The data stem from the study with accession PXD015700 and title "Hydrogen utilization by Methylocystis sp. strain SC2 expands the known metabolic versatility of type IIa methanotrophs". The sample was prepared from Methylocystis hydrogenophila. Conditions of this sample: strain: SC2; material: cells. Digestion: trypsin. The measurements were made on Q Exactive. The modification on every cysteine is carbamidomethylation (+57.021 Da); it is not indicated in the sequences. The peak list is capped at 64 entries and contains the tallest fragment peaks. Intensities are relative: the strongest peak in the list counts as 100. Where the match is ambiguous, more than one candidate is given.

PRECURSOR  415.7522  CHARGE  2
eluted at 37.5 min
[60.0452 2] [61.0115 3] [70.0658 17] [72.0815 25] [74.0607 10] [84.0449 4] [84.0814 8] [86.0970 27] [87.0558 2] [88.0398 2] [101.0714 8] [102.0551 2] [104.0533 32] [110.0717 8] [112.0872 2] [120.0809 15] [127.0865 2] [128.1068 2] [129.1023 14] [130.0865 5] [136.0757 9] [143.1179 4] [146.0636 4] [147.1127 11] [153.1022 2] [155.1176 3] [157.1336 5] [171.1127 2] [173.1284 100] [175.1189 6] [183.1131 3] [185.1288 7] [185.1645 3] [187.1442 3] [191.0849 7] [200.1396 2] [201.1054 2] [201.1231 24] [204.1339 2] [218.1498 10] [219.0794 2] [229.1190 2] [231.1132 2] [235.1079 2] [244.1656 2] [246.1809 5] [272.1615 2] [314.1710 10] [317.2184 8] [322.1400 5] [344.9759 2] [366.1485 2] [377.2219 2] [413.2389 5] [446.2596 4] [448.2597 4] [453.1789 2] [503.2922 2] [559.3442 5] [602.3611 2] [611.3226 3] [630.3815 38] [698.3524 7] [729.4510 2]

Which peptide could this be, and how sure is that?
  TVALEVAK (0.99)

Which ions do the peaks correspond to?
[(72.0815, "immonium V"), (74.0607, "a1"), (84.0449, "immonium E-18"), (84.0814, "immonium K-17"), (86.0970, "immonium L/I"), (102.0551, "immonium E"), (129.1023, "y1-18"), (130.0865, "y1-17"), (143.1179, "int. VA-28"), (147.1127, "y1"), (157.1336, "int. AL-28"), (171.1127, "int. VA"), (173.1284, "a2"), (183.1131, "b2-18"), (185.1288, "int. AL"), (200.1396, "y2-18"), (201.1231, "b2"), (218.1498, "y2"), (229.1190, "int. EV"), (244.1656, "a3"), (272.1615, "b3"), (314.1710, "int. ALE"), (317.2184, "y3"), (413.2389, "int. VALE"), (446.2596, "y4"), (559.3442, "y5"), (630.3815, "y6"), (729.4510, "y7")]

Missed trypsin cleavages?
No missed cleavages.